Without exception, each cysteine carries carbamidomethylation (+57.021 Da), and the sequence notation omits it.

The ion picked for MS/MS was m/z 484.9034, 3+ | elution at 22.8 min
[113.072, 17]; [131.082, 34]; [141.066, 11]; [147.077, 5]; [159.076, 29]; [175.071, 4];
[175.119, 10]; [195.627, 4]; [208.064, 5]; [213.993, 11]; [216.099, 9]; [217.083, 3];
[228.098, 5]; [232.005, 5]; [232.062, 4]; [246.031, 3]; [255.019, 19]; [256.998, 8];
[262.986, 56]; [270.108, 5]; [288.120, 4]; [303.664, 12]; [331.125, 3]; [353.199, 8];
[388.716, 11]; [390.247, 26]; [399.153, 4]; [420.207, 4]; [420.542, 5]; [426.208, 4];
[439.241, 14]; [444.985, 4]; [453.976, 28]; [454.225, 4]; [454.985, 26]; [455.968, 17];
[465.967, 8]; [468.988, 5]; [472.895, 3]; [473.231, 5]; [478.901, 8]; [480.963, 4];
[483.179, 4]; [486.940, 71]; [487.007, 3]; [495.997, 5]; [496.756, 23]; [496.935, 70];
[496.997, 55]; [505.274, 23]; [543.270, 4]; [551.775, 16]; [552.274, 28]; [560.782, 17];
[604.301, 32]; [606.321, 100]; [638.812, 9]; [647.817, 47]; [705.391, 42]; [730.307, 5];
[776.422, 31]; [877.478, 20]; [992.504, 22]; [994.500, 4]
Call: GTSSQDTAVTDSKR
Confidence: confident
Other candidates: none
Matched intensity: 57%
Organism: Homo sapiens
Precursor neutral mass: 1451.688 Da
Order not fixed by the main ion series: G1-T2, S12-K13
Labelled peaks: 131.08 -> a2, 141.07 -> b2-H2O, 147.08 -> int. SS-CO, 159.08 -> b2, 175.07 -> int. SS, 175.12 -> y1, 195.63 -> y3^2, 216.10 -> int. SQ, 217.08 -> int. DT, 228.10 -> b3-H2O, 270.11 -> int. DTA-H2O, 288.12 -> int. DTA, 303.66 -> y5^2, 331.13 -> int. SQD, 353.20 -> y6^2, 388.72 -> y7^2, 390.25 -> y3, 439.24 -> y8^2, 478.90 -> parent-H2O^3, 496.76 -> y9^2, 505.27 -> y4, 551.78 -> y10-H2O^2, 552.27 -> y10-NH3^2, 560.78 -> y10^2, 604.30 -> y11^2, 606.32 -> y5, 638.81 -> y12-H2O^2, 647.82 -> y12^2, 705.39 -> y6, 730.31 -> b8-H2O, 776.42 -> y7, 877.48 -> y8, 992.50 -> y9

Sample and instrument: Taxon: Homo sapiens. MS2 fragmentation method: HCD.